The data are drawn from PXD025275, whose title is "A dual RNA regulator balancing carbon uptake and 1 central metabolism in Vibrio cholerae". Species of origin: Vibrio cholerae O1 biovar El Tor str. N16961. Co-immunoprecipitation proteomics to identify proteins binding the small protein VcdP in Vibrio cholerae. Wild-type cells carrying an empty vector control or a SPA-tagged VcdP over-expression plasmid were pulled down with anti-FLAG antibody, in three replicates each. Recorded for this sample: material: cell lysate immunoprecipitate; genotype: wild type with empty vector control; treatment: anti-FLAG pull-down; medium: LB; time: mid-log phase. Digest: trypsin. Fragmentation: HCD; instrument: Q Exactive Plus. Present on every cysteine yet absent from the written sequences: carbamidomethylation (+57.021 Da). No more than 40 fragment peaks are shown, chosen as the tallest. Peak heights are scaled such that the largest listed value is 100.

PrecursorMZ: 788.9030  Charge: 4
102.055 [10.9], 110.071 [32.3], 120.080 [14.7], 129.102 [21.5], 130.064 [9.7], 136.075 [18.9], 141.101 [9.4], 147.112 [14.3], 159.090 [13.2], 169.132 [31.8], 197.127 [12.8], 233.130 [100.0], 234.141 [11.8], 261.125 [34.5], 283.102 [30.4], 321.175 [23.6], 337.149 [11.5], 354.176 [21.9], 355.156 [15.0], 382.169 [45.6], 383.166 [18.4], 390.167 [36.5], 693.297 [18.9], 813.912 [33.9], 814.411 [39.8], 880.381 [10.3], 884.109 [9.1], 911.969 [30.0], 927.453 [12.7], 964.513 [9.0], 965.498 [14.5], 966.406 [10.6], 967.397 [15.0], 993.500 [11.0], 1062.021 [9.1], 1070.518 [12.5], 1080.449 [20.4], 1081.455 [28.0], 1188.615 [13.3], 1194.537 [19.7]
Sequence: M[Oxidation]IELSNVNLHYPVPGHFSHSLQTTISSK (fairly high)
PTMs: oxidation on M1 | Calculated mass: 3151.5761 Da | Matched intensity: 56% | Backbone bonds with an ion: 11 of 27 | Observed mass: 3151.583 Da | Order not shown by the fragments: M1-I2, S5-L9, P12-V13, P14-F17, S18-I25
What each peak is: 102.055 is immonium E | 110.071 is immonium H | 120.080 is immonium F | 129.102 is y1-18 | 136.075 is immonium Y | 147.112 is y1 | 197.127 is b2-64 | 233.130 is a2 | 234.141 is y2 | 261.125 is b2 | 321.175 is y3 | 390.167 is b3 | 813.912 is y15(2+) | 814.411 is y15(2+) iso1 | 884.109 is y24(3+) | 911.969 is y17(2+) | 993.500 is y18(2+) | 1062.021 is y19(2+) | 1188.615 is y11